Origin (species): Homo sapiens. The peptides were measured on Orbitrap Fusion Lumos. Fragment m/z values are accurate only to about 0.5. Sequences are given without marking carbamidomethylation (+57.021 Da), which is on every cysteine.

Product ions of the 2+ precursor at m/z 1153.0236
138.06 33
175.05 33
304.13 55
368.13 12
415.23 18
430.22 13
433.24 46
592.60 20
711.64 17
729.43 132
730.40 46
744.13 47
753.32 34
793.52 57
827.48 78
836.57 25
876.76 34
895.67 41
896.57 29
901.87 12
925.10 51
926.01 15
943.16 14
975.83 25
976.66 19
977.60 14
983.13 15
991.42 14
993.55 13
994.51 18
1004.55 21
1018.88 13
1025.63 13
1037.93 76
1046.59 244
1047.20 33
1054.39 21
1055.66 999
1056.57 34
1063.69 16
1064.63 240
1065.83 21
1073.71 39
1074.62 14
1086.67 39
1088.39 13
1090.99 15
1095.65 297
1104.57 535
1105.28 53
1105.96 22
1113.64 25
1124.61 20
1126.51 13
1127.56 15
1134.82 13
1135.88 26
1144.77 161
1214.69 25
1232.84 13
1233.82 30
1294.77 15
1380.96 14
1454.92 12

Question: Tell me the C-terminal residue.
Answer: R, arginine.

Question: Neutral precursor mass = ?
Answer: It comes to 2304.033 Da, via (m/z − 1.00728) × 2.

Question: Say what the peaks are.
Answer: [(1055.66, "b10-H2O"), (1046.59, "b11-H3PO4"), (1064.63, "y9"), (729.43, "y6"), (827.48, "y15-H3PO4²⁺"), (304.13, "y2"), (925.10, "y16²⁺"), (744.13, "y14-H3PO4²⁺"), (433.24, "y3"), (730.40, "y6 M+1"), (895.67, "y8-H3PO4"), (1073.71, "b10"), (175.05, "y1"), (1214.69, "b13-H3PO4"), (1063.69, "y10-H3PO4"), (1074.62, "b10 M+1")]

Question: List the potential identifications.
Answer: ENAAAPS[+79.9663]PVRAPAPS[+79.9663]PAKEER (prob. 0.99)

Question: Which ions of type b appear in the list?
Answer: b10.

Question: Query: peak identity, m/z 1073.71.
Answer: m/z 1073.71 represents b10, namely the first 10 residues (ENAAAPSPVR), charge 1+.

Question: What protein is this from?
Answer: Paralemmin-1 (PALM, O75781), residues 110 to 130.